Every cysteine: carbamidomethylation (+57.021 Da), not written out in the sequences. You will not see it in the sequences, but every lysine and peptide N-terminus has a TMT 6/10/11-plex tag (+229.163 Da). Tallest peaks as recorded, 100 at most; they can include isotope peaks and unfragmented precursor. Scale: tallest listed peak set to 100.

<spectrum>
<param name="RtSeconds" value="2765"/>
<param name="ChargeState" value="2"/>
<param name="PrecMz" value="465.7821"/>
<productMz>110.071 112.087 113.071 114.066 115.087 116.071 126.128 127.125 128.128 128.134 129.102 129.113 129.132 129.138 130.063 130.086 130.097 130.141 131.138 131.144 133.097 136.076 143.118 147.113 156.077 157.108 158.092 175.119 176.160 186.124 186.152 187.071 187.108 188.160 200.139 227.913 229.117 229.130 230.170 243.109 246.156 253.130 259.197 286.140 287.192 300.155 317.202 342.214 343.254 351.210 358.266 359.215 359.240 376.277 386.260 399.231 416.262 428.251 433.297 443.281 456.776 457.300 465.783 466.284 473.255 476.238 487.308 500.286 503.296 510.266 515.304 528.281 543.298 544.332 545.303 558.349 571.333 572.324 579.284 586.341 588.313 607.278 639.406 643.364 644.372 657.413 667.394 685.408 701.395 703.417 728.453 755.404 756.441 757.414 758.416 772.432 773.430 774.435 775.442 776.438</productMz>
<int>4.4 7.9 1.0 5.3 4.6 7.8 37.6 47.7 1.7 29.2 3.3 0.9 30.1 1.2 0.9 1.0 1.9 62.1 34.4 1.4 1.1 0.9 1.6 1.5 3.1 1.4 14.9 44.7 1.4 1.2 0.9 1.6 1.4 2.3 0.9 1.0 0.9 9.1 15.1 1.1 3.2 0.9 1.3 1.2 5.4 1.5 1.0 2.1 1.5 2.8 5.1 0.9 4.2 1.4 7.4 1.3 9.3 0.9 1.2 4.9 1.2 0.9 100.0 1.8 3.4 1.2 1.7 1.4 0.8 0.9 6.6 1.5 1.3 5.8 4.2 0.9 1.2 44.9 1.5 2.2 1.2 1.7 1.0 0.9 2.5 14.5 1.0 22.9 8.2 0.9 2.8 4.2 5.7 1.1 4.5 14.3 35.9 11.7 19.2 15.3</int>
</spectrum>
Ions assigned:
- 175.119: y1
- 246.156: y2
- 359.240: y3
- 416.262: y4
- 545.303: y5
- 644.372: y6
- 287.192: b1
- 386.260: b2
- 515.304: b3
- 572.324: b4
- 685.408: b5
- 756.441: b6
- 157.108: y1-H2O
- 158.092: y1-NH3
- 229.130: y2-NH3
- 342.214: y3-NH3
- 399.231: y4-NH3
- 528.281: y5-NH3
- 667.394: b5-H2O
- 259.197: a1
- 358.266: a2
- 487.308: a3
- 544.332: a4
- 657.413: a5
- 728.453: a6
- 456.776: precursor-H2O^2
- 465.783: precursor^2
- 187.071: internal EG
- 229.117: internal VE
- 286.140: internal VEG
- 300.155: internal EGL
- 112.087: immonium R-NH3
- 129.113: immonium R
- 230.170: whole tag
- 126.128: reporter
- 127.125: reporter
- 128.128: reporter
- 128.134: reporter
- 129.132: reporter
- 129.138: reporter
- 130.141: reporter
- 131.138: reporter
- 131.144: reporter
- 466.284: precursor^2 isotope
Potential peptides:
  GVEGLAR, 0.98
Modifications: only the fixed ones; Molecular formula: C37[13C]4H72N11[15N]O12; Theoretical neutral mass: 929.5497 Da; Share of listed intensity explained: 75%; Backbone bonds with an ion: 6 of 6; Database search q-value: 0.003; Protein match: E3 ubiquitin-protein ligase HERC2 (HERC2, O95714); Organism: Homo sapiens

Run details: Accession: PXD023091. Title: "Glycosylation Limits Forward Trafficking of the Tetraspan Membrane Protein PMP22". The sample material stems from Homo sapiens. Conditions of this sample: strain: HEK293; material: cell lysate; treatment: anti-myc co-immunoprecipitation (PMP22 bait); extract: anti-myc immunoprecipitate; method: TMT 6-plex, MudPIT LC-MS/MS. Protein digestion was performed with trypsin. The data were collected using HCD fragmentation.